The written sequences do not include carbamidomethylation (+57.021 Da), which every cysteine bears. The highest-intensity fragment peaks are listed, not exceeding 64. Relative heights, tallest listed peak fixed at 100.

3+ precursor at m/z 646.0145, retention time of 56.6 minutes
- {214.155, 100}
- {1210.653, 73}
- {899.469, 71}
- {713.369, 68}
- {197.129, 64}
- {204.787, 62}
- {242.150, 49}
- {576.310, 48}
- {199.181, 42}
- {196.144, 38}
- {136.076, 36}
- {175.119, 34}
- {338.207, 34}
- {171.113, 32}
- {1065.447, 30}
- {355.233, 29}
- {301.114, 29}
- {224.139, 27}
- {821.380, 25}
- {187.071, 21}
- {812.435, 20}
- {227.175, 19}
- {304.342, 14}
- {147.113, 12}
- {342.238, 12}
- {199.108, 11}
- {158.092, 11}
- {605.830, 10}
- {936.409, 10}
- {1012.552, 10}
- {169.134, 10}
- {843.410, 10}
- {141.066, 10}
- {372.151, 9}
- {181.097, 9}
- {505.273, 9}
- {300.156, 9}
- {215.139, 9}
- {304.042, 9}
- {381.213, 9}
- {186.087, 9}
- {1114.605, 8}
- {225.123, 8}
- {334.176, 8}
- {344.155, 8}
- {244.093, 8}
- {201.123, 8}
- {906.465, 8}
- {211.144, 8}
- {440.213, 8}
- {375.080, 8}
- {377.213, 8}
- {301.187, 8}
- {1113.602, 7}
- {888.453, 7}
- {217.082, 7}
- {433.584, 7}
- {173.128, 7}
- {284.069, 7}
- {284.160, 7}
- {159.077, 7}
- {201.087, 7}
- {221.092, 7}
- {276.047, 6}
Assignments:
214.155 → a2
1210.653 → y11
899.469 → y8
713.369 → y6
197.129 → TI-H2O internal
242.150 → b2
576.310 → y5
199.181 → LL-CO internal
175.119 → y1
338.207 → b3-NH3
171.113 → LG internal
355.233 → b3
301.114 → GEN internal
224.139 → b2-H2O
187.071 → GE internal
812.435 → y7
227.175 → LL internal
199.108 → PT internal
158.092 → y1-NH3
605.830 → y11^2
1012.552 → y9
372.151 → GENA internal
181.097 → PT-H2O internal
505.273 → y4
300.156 → LGE internal
215.139 → TI internal
186.087 → NA internal
1114.605 → y10 isotope
225.123 → b2-NH3
244.093 → EN internal
201.123 → IS internal
906.465 → b9-H2O
377.213 → y3
1113.602 → y10
173.128 → IS-CO internal
159.077 → GE-CO internal
Interpretation: QLLGENAPTISVHAQTTR
Confidence: 99%
Molecular formula: C82H138N26O28
Theoretical neutral mass: 1935.0174 Da
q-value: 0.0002
Order not fixed by the main ion series: Q1-L2, G4-A7

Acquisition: Cleavage enzyme: trypsin. The instrument in this experiment was Q Exactive.